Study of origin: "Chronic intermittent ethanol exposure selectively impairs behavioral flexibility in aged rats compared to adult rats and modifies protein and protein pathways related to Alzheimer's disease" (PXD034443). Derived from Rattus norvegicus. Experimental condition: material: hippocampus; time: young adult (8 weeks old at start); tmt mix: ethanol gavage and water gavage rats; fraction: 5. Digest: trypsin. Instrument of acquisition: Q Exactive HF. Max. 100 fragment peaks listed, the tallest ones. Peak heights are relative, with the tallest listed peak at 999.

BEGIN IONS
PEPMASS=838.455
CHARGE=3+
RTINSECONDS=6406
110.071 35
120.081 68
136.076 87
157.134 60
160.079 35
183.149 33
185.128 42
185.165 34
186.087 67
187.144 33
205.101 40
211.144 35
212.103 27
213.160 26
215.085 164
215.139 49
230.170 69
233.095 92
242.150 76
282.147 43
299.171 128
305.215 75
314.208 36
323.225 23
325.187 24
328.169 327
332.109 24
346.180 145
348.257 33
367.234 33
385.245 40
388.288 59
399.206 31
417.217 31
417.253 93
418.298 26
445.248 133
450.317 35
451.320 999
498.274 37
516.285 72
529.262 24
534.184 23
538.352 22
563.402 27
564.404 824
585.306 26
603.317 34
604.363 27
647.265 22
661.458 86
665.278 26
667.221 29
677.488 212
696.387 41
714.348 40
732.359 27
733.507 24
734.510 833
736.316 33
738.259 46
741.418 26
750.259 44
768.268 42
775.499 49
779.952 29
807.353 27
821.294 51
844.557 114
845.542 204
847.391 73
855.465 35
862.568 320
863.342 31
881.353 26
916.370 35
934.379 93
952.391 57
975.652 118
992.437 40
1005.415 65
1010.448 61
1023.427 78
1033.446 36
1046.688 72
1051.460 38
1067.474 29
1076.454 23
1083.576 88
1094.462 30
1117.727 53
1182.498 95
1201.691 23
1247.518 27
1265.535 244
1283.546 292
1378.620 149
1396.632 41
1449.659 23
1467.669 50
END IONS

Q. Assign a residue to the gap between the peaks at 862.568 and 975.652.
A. The difference is 113.084, which corresponds to leucine or isoleucine (L/I), residue mass 113.084.

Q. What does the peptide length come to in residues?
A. 21 amino acid residues.

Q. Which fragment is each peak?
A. y1 = 451.32; y4 = 734.51; y2 = 564.40; b3-H2O = 328.17; y5 = 862.57; b12 = 1283.55; b12-H2O = 1265.54; y3 = 677.49; y5-NH3 = 845.54; b2-H2O = 215.09; b13-H2O = 1378.62; b3 = 346.18; b4 = 445.25; int. IQG = 299.17; y6 = 975.65; b11 = 1182.50; a4 = 417.25; b2 = 233.10; imm(Y) = 136.08; int. IQ = 242.15; whole tag = 305.22; b8 = 847.39; b5 = 516.29; y7 = 1046.69; int. QG = 186.09; b9 = 1010.45; int. LA-CO = 157.13; y8 = 1117.73; b14 = 1467.67; int. TL = 215.14; int. LA = 185.13; b13 = 1396.63; a2 = 205.10; b7-H2O = 714.35; b9-H2O = 992.44; int. TLVA = 385.25; b5-H2O = 498.27; int. TLV = 314.21; int. LV-CO = 185.17; b6 = 603.32; int. TL-CO = 187.14; b10 = 1067.47; b7 = 732.36; int. LV = 213.16; b6-H2O = 585.31; int. SED = 332.11; b14-H2O = 1449.66

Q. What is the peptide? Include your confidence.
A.
  MTLVASEDYGDTLAAIQGLLK[TMTpro] (secure)

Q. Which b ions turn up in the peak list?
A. b2, b3, b4, b5, b6, b7, b8, b9, b10, b11, b12, b13 and b14.

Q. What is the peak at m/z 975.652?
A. m/z 975.652 is due to y6, that is, the last 6 residues (IQGLLK), charge 1+.